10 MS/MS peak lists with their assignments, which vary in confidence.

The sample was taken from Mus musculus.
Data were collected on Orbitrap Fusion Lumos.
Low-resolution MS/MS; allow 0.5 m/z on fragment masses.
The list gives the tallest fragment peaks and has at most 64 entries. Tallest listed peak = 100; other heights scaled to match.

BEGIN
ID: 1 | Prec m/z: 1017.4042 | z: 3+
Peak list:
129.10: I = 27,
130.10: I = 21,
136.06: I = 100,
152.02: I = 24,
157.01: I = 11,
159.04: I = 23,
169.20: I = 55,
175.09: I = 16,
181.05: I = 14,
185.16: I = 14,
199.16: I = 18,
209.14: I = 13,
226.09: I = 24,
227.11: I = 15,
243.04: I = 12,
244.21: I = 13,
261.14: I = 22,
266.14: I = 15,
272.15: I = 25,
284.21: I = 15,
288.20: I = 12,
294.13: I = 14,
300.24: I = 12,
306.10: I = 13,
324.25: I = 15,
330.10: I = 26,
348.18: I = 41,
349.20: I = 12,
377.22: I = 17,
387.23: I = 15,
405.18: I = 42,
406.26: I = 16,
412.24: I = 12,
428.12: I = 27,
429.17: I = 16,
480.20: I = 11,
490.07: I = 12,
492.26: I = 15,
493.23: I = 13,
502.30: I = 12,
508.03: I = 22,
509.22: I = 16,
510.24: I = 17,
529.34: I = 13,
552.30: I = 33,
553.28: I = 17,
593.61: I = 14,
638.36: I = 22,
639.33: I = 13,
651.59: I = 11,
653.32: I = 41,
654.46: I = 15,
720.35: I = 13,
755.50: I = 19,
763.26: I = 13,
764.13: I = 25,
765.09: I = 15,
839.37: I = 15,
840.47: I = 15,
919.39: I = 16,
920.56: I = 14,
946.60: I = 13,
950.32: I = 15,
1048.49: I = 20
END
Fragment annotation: no assignments
Candidates, best first: no reliable match

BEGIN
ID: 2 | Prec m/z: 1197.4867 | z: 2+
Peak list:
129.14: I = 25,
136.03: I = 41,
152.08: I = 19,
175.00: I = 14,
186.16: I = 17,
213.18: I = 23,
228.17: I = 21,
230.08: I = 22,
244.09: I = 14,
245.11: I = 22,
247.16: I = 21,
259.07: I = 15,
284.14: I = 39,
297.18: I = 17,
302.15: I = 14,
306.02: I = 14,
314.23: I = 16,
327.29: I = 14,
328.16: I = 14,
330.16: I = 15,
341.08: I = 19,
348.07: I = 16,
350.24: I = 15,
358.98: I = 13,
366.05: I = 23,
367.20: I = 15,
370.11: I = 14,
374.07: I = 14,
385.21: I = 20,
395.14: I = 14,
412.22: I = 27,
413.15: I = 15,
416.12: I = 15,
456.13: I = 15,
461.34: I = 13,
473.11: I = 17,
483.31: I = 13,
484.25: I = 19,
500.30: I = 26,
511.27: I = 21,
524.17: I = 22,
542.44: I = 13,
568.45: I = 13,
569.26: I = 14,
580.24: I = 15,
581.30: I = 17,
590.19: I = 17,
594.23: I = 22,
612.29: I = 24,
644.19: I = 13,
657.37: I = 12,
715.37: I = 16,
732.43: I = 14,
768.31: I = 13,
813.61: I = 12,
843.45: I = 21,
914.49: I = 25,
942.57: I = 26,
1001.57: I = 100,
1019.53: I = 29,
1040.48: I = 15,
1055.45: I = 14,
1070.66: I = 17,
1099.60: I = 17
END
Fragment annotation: no assignments
Candidates, best first: unknown

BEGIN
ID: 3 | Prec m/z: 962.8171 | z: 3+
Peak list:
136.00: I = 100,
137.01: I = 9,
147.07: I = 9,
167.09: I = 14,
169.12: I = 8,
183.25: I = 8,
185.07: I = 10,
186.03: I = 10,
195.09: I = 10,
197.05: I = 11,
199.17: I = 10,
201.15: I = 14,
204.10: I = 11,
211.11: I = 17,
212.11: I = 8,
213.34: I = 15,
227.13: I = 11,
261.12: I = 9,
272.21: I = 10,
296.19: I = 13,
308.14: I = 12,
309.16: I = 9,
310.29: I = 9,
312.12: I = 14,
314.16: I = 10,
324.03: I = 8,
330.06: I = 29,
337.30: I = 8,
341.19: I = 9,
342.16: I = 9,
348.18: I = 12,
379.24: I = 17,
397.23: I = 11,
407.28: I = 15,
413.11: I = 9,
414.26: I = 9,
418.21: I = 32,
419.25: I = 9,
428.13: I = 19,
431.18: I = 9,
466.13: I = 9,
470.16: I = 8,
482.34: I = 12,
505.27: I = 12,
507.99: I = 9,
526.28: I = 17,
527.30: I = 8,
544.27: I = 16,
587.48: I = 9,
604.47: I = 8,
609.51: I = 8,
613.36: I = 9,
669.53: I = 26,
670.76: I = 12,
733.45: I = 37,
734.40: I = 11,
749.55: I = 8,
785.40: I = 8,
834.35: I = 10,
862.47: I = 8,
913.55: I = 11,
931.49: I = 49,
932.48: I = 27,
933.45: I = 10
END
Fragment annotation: no assignments
Candidates, best first: no reliable match

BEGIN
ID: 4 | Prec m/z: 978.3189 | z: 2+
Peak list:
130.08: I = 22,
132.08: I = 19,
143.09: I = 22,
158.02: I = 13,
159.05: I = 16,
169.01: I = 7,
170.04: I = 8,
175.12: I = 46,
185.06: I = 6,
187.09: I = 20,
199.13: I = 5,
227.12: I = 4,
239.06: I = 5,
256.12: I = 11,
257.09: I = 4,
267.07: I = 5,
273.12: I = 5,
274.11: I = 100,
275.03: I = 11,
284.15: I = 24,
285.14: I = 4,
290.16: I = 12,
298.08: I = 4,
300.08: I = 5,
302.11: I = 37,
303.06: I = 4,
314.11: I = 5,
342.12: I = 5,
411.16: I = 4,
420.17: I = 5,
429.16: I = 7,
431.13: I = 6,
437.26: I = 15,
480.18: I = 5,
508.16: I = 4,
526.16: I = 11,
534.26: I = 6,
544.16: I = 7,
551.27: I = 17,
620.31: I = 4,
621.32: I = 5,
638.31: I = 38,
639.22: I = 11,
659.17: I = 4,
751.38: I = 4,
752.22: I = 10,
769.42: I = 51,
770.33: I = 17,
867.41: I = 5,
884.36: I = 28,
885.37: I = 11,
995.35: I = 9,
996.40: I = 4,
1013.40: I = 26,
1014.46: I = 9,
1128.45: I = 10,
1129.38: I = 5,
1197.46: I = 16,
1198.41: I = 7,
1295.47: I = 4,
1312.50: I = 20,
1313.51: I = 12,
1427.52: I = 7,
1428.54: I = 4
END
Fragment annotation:
- 274.11: a2
- 769.42: y6
- 175.12: y1
- 638.31: y5
- 302.11: b2
- 884.36: y7
- 1013.40: y8
- 284.15: b2-H2O
- 1312.50: y11-H3PO4
- 551.27: y4
- 770.33: y6 isotope
- 1197.46: y10-H3PO4
- 159.05: immonium W
- 437.26: y3
- 158.02: y1-NH3
- 290.16: y2
- 1313.51: y11-H3PO4 isotope
- 639.22: y5 isotope
- 885.37: y7 isotope
- 1128.45: y9
- 752.22: y6-NH3
- 995.35: y8-H2O
- 1014.46: y8 isotope
- 1198.41: y10-H3PO4 isotope
- 1427.52: y12-H3PO4
- 534.26: y4-NH3
- 431.13: b3
- 420.17: y3-NH3
- 273.12: y2-NH3
- 1129.38: y9 isotope
- 621.32: y5-NH3
- 867.41: y7-NH3
- 751.38: y6-H2O
- 1428.54: y12-H3PO4 isotope
- 1295.47: y10
- 620.31: y5-H2O
Candidates, best first: {"DWEDDS[Phospho]DEDMSNFDR": 0.99}
Modified residues: phosphorylation on S6

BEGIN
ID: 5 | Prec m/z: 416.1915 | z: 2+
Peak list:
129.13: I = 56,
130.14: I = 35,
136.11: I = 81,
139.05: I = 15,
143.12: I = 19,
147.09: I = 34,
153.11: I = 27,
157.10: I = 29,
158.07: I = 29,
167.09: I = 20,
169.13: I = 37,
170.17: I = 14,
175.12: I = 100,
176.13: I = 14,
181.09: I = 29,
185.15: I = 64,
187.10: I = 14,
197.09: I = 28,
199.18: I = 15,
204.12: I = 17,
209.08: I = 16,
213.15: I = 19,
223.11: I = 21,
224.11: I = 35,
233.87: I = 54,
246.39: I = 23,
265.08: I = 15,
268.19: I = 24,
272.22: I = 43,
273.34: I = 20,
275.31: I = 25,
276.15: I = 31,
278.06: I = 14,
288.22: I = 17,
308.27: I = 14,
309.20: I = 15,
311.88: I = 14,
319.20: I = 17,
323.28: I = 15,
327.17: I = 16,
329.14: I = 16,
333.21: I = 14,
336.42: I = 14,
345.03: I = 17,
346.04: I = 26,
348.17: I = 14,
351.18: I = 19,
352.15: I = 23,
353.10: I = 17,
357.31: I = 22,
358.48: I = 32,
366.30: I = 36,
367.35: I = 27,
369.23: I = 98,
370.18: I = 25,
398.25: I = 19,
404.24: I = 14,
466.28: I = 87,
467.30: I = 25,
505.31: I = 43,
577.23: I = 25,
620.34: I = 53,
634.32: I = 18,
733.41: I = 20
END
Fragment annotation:
- 175.12: y1
- 369.23: y3
- 466.28: y4
- 233.87: y4++
- 272.22: y2
- 157.10: y1-H2O
- 467.30: y4 isotope
- 370.18: y3 isotope
- 268.19: b3-H3PO4
- 167.09: b2-H3PO4
- 351.18: y3-H2O
- 265.08: b2
- 348.17: b3-H2O
Candidates, best first: {"S[Phospho]PTPPPR": 0.35, "T[Phospho]PSPPPR": 0.25, "TPS[Phospho]PPPR": 0.05, "something else": 0.35}

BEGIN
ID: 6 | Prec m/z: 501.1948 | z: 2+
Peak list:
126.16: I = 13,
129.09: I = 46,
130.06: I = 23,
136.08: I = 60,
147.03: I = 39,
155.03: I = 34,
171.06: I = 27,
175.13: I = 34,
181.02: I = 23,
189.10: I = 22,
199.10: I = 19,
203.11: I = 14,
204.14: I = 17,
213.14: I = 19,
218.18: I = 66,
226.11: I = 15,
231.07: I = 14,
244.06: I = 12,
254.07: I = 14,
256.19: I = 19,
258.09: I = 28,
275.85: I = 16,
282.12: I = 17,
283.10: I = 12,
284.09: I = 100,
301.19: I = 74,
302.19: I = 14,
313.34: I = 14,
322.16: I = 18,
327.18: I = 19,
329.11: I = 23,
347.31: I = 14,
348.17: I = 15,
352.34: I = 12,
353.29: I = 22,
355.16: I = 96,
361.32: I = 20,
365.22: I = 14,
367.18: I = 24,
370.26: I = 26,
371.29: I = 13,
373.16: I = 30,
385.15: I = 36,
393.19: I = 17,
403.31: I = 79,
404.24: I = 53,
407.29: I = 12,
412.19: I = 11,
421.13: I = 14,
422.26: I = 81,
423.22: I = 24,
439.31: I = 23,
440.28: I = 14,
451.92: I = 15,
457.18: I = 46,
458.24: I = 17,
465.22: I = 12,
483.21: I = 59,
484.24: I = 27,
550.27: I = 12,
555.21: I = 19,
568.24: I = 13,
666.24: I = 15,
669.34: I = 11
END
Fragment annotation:
- 301.19: y3
- 129.09: y1-H2O
- 457.18: y5-H3PO4
- 147.03: y1
- 370.26: y4-H3PO4
- 189.10: a2
- 199.10: b2-H2O
- 555.21: y5
- 458.24: y5-H3PO4 isotope
- 204.14: y2
Candidates, best first: {"ESTESS[Phospho]PGK": 0.85, "ESTES[Phospho]SPGK": 0.15}
The peaks do not settle the modification site.
Modified residues: phosphorylation on S6

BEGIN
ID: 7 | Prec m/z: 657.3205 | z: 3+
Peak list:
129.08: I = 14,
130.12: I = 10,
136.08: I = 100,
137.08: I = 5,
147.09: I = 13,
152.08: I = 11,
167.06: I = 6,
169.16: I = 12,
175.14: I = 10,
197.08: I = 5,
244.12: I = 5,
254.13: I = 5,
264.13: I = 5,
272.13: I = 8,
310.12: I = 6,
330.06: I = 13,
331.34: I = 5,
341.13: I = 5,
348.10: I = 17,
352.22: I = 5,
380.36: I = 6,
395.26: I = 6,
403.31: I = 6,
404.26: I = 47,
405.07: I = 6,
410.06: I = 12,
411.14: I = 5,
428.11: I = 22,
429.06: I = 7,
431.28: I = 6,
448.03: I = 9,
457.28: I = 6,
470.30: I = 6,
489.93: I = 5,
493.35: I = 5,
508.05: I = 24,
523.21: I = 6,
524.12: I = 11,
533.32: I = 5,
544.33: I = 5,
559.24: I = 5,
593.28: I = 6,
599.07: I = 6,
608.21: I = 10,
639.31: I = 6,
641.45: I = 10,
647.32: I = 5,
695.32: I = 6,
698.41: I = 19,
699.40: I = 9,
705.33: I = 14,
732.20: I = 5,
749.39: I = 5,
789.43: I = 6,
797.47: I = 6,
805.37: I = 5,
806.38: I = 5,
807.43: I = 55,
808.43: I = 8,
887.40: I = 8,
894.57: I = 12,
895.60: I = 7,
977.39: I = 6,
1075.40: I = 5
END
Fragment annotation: no assignments
Candidates, best first: unassigned

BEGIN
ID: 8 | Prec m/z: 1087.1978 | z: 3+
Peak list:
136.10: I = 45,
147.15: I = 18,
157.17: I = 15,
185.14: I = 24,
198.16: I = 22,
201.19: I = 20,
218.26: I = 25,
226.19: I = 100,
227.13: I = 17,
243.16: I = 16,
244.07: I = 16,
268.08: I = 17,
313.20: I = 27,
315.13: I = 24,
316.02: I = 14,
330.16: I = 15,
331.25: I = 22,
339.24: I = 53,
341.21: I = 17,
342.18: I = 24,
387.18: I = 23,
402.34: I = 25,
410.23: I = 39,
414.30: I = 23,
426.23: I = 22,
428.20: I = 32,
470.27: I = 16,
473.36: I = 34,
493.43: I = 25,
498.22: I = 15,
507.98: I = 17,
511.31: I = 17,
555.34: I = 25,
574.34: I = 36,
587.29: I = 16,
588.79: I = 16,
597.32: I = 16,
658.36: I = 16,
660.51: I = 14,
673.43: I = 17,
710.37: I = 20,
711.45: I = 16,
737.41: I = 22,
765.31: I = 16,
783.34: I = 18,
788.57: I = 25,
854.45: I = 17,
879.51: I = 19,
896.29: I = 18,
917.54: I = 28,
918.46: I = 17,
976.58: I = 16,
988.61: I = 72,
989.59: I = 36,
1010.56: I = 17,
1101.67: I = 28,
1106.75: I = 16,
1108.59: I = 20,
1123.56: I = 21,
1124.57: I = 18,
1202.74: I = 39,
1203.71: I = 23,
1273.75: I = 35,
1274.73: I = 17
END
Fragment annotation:
- 988.61: y10
- 1202.74: y12
- 574.34: y6
- 989.59: y10 isotope
- 1273.75: y13
- 473.36: y5
- 917.54: y9
- 1101.67: y11
- 218.26: y2
- 402.34: y4
- 788.57: y8
- 315.13: b3
- 1203.71: y12 isotope
- 414.30: b4
- 331.25: y3
- 737.41: b7-H2O
- 1108.59: b11-H2O
- 201.19: b2
- 147.15: y1
- 673.43: y7
- 918.46: y9 isotope
- 1274.73: y13 isotope
Candidates, best first: {"LSNVS[Phospho]SSGSINLLES[Phospho]PQLATLAEDVTAALAK": 0.20, "LSNVSSS[Phospho]GSINLLES[Phospho]PQLATLAEDVTAALAK": 0.20, "LSNVSS[Phospho]SGSINLLES[Phospho]PQLATLAEDVTAALAK": 0.20, "LSNVSSSGS[Phospho]INLLES[Phospho]PQLATLAEDVTAALAK": 0.15, "something else": 0.25}
The peaks do not settle the modification site.

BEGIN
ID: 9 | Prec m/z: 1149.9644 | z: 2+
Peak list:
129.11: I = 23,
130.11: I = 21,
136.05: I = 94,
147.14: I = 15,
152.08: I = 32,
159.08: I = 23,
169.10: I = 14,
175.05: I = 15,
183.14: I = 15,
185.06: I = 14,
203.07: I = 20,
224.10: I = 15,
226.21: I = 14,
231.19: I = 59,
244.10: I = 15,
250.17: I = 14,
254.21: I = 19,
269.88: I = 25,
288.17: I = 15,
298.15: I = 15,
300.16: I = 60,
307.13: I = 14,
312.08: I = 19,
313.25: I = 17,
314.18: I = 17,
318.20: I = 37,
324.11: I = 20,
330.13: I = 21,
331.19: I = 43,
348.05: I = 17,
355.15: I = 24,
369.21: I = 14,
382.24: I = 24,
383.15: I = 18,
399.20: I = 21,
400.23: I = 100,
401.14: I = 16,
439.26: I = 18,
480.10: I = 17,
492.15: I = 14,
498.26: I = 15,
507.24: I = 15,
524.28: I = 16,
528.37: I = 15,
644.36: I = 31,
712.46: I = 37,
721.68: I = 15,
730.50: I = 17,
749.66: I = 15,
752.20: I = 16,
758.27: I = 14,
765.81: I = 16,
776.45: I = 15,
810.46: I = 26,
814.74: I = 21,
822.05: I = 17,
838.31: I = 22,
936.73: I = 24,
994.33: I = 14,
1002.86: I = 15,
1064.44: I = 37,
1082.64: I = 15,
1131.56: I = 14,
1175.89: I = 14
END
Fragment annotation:
- 400.23: y4-H3PO4
- 300.16: b3-H2O
- 231.19: b2
- 331.19: y3
- 318.20: b3
- 712.46: y7-H3PO4
- 644.36: b7-H2O
- 810.46: y7
- 129.11: y1-H2O
- 399.20: b4-H2O
- 203.07: a2
- 314.18: y3-NH3
- 401.14: y4-H3PO4 isotope
- 528.37: y5-H3PO4
- 147.14: y1
- 498.26: y4
Candidates, best first: {"TESVTSGPLS[Phospho]PEGS[Phospho]PSKS[Phospho]PSK": 0.25, "TESVTS[Phospho]GPLSPEGS[Phospho]PSKS[Phospho]PSK": 0.15, "TESVTS[Phospho]GPLS[Phospho]PEGSPSKS[Phospho]PSK": 0.15, "TESVT[Phospho]SGPLSPEGS[Phospho]PSKS[Phospho]PSK": 0.10, "something else": 0.35}
The peaks do not settle the modification site.

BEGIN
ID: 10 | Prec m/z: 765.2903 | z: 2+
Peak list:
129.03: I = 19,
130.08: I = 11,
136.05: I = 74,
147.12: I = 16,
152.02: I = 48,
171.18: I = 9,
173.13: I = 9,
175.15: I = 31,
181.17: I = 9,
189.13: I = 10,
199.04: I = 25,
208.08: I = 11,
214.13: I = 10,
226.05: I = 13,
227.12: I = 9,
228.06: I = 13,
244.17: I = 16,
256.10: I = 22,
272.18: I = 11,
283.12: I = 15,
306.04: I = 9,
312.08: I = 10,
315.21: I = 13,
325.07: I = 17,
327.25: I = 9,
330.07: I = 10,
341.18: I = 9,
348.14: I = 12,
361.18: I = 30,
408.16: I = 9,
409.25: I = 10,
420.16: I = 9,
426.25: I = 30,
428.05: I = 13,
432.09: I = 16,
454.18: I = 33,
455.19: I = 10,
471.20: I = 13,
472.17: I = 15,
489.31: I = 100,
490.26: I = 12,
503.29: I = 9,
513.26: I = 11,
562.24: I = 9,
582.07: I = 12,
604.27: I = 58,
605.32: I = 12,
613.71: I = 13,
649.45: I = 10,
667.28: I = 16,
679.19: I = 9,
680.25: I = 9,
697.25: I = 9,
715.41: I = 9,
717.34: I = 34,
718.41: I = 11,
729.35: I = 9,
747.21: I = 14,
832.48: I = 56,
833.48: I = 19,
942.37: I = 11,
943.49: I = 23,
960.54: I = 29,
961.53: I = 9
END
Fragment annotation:
- 489.31: y5
- 604.27: y6
- 832.48: y8
- 717.34: y7
- 175.15: y1
- 361.18: y3
- 960.54: y9
- 199.04: b2-H2O
- 256.10: b3-H2O
- 833.48: y8 isotope
- 432.09: y4
- 472.17: b5-H3PO4
- 471.20: y5-H2O
- 605.32: y6 isotope
- 490.26: y5 isotope
- 718.41: y7 isotope
- 189.13: a2
- 680.25: b6-H2O
- 961.53: y9 isotope
Candidates, best first: {"ESGS[Phospho]EQDLDGAGER": 0.60, "ES[Phospho]GSEQDLDGAGER": 0.40}
The peaks do not settle the modification site.